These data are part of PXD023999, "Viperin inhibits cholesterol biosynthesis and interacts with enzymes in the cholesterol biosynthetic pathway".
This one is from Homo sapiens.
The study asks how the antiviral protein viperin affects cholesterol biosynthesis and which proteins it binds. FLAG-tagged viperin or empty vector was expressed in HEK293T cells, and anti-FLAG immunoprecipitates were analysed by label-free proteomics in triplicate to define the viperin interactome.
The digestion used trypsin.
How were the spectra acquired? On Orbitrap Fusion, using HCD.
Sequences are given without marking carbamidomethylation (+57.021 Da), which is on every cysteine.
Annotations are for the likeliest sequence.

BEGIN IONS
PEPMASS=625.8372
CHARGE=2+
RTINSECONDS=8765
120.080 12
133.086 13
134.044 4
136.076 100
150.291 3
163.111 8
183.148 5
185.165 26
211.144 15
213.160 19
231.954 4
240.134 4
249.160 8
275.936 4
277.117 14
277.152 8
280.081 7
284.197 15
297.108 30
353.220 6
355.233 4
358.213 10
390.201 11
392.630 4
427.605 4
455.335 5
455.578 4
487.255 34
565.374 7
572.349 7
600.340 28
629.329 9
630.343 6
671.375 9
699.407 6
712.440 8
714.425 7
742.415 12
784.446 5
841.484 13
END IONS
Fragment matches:
134.044 → y1 +D
297.108 → y2 +Y
213.160 → b2 +LV
284.197 → b3 +A
355.233 → b4 +A
565.374 → b6 +PL
712.440 → b7 +F
841.484 → b8 +E
185.165 → a2
183.148 → int. PL-CO
211.144 → int. PL
240.134 → int. AAP
249.160 → int. LY-CO
277.117 → int. FE
277.152 → int. LY
353.220 → int. AAPL
358.213 → int. PLF
390.201 → int. LFE
487.255 → int. PLFE
600.340 → int. PLFEL
120.080 → imm. F
136.076 → imm. Y
Likeliest peptide: LVAAPLFELYD [99%]
Intensity explained: 77%; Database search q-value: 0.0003; From protein: Cleavage and polyadenylation specificity factor subunit 5 (NUDT21, O43809); Measured neutral mass: 1249.660 Da; Order not shown by the fragments: L1-V2, P5-L6